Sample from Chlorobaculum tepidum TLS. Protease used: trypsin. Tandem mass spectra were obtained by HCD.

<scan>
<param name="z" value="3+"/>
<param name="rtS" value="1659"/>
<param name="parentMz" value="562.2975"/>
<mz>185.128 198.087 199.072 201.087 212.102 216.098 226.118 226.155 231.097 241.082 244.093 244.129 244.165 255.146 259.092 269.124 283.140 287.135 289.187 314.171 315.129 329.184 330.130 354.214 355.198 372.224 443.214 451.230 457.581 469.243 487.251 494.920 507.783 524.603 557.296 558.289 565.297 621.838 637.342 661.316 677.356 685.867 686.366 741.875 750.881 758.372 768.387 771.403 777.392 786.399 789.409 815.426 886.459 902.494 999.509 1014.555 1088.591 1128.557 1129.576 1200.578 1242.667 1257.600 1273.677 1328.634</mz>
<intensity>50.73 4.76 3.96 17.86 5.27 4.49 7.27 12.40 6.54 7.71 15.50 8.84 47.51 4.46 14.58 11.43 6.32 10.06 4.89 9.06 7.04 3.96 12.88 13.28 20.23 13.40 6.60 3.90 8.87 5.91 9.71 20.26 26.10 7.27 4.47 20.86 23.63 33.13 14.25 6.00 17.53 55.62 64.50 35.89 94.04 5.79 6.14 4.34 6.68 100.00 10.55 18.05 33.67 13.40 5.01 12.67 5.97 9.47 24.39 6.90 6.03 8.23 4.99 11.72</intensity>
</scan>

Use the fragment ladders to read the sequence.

A neutral mass of 1683.871 Da follows from the precursor at m/z 562.2975 with charge 3+.

Series: y; read from: C-terminus; start: water plus a proton (19.018):
y2 244.165: +225.147 = possibly K + P
y3 372.224: +128.059 = Q
y4 487.251: +115.027 = D
y5 558.289: +71.038 = A
y7 815.426: +257.137 = possibly E + K, or R + T
y8 886.459: +71.033 = A
y9 1014.555: +128.096 = K
y10 1129.576: +115.021 = D
y11 1242.667: +113.091 = L/I
From the last y ion to the intact peptide (MH+): 442.21 = a stretch that the mass alone does not identify

b series (read from the N-terminus; start 1.007, a proton):
b2 185.128: +184.121 = possibly A + L/I
b3 314.171: +129.043 = E
b4 443.214: +129.043 = E
b? 999.509: +556.295 = a stretch that the mass alone does not identify

Joining the ladders at b 999.509 and y 815.426: 129.05 = E
Joining the ladders at b 999.509 and y 558.289: 128.09 = K

Sequence with mass gaps: [gap 184.121]EELDKAEKADQ[gap 225.147]. I and L are not distinguished.

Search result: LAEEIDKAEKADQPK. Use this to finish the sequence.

184.121 = LA (calculated 184.121)
225.147 = PK (calculated 225.148)
Peptide mass: 1683.868 Da (calculated).

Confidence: near certain
Assigned peaks: b2 = 185.128, internal-AE = 201.087, internal-DQ-CO = 216.098, internal-QP = 226.118, y2-H2O = 226.155, internal-EE-CO = 231.097, internal-EE-H2O = 241.082, internal-DQ = 244.093, y4^2+ = 244.129, y2 = 244.165, internal-EE = 259.092, b3 = 314.171, internal-ADQ = 315.129, internal-KAE = 329.184, internal-AEE = 330.130, y3-H2O = 354.214, y3-NH3 = 355.198, y3 = 372.224, b4 = 443.214, y4-H2O = 469.243, y4 = 487.251, y9^2+ = 507.783, y14^3+ = 524.603, y5 = 558.289, y10^2+ = 565.297, y11^2+ = 621.838, y12-H2O^2+ = 677.356, y12^2+ = 686.366, y13-H2O^2+ = 741.875, y13^2+ = 750.881, y14-H2O^2+ = 777.392, y14^2+ = 786.399, y7 = 815.426, y8 = 886.459, b9 = 999.509, y9 = 1014.555, y10 = 1129.576, y11 = 1242.667